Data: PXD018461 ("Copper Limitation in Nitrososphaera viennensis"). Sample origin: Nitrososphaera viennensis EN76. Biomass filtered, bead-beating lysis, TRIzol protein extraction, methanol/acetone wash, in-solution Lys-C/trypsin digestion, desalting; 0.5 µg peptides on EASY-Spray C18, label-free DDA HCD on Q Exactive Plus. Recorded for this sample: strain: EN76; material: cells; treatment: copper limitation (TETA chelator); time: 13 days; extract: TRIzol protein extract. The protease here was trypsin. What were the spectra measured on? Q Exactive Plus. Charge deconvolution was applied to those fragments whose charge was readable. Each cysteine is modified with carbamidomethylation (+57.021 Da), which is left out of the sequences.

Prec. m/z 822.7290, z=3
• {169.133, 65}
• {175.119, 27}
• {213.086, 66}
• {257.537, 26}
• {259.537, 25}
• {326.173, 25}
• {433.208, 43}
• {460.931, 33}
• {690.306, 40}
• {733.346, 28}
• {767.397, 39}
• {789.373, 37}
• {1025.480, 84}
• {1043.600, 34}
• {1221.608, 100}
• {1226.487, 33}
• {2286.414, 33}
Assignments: y7 (767.397), y9 +EE (1025.480), y11 +PV (1221.608), b8 (789.373), internal-LPD (326.173), internal-DGFI (433.208)
Peptide call: EAGVDGFILPDMPVEEASDYLAK
Assignment confidence: about even, 60%
Precursor neutral mass: 2465.165 Da